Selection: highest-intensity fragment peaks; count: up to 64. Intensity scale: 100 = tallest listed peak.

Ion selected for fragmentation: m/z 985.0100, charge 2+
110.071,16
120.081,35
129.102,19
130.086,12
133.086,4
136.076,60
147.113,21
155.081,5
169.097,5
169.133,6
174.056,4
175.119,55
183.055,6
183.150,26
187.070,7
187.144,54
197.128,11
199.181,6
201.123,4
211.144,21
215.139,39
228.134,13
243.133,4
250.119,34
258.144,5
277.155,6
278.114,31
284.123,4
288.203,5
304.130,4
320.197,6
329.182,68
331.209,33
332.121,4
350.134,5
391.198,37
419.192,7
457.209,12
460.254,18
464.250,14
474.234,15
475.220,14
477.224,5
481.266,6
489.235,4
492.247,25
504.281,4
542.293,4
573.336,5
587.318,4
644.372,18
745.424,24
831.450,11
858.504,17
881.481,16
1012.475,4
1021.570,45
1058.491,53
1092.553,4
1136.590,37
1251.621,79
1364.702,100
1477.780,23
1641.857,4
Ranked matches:
1. TINYLLDDYLTAIEGVR - 0.90
Mods: none
Formula: C89H141N21O29
Calculated monoisotopic mass: 1968.0204 Da
Share of listed intensity explained: 72%
Bond coverage: 14 of 16
Protein match: alpha-1,2-Mannosidase (LOC118263656, A0A9R0E6P9)
Position in protein: 401-417
Taxon: Spodoptera frugiperda
Order not shown by the fragments: T1-I2, G15-V16
Interpreted peaks:
y_1 175.119
y_3 331.209
y_4 460.254
y_5 573.336
y_6 644.372
y_7 745.424
y_8 858.504
y_9 1021.570
y_10 1136.590
y_11 1251.621
y_12 1364.702
y_13 1477.780
b_2 215.139
b_3 329.182
b_4 492.247
b_2-H2O 197.128
b_4-H2O 474.234
b_4-NH3 475.220
b_5-H2O 587.318
a_2 187.144
a_4 464.250
internal EG 187.070
internal IN 228.134
internal IE 243.133
internal NY-CO 250.119
internal YL 277.155
internal NY 278.114
internal INY 391.198
internal INYL 504.281
imm. Y 136.076

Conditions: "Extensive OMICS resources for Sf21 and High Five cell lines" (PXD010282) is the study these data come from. The study's record names Spodoptera frugiperda and Trichoplusia ni. Conditions of this sample: strain: Sf21; material: cells; extract: tryptic peptides, high pH reversed-phase prefractionated; method: MaxQuant Andromeda peak list, HCD FTMS. Proteolytic enzyme: trypsin. Peaks come from MaxQuant's processed lists, in which most multiply charged fragments are given as 1+.